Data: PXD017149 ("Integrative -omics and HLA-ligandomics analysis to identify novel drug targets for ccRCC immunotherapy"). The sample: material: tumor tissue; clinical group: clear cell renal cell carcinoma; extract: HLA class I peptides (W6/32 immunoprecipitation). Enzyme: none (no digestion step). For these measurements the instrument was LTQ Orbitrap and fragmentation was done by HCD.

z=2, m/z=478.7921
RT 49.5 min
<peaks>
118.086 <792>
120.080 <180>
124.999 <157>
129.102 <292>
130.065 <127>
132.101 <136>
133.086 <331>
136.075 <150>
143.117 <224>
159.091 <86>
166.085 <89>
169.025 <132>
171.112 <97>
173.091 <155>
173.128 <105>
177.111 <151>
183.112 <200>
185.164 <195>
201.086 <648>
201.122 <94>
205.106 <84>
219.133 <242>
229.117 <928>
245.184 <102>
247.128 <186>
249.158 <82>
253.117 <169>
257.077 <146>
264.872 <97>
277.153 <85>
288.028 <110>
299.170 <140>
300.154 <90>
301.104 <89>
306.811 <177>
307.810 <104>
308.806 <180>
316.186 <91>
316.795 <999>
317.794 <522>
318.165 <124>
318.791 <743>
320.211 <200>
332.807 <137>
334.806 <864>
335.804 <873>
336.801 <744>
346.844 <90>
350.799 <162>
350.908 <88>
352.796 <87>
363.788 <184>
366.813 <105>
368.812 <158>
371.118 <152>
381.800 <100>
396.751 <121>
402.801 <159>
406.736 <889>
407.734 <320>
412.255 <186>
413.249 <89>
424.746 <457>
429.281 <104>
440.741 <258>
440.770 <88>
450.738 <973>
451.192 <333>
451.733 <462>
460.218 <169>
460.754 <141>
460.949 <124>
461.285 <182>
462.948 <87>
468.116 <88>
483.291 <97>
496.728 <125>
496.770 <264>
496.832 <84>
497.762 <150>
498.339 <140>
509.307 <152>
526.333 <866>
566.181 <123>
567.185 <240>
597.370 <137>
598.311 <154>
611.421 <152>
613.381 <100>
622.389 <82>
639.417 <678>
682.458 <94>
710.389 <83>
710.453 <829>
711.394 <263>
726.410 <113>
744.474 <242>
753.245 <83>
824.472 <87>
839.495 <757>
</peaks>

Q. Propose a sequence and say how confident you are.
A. KVANIIAEV 0.90

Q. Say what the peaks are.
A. y1 118.086; y2-H2O 229.117; y2 247.128; int(ANI) 299.170; y3-H2O 300.154; y3 318.165; b6++ 320.211; int(ANII) 412.255; b4 413.249; a5 498.339; b5-NH3 509.307; b5 526.333; a6 611.421; b6-NH3 622.389; b6 639.417; a7 682.458; b7 710.453; b8 839.495

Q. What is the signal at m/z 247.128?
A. The annotation at m/z 247.128 is y2, which stands for the last 2 residues (EV), charge 1+.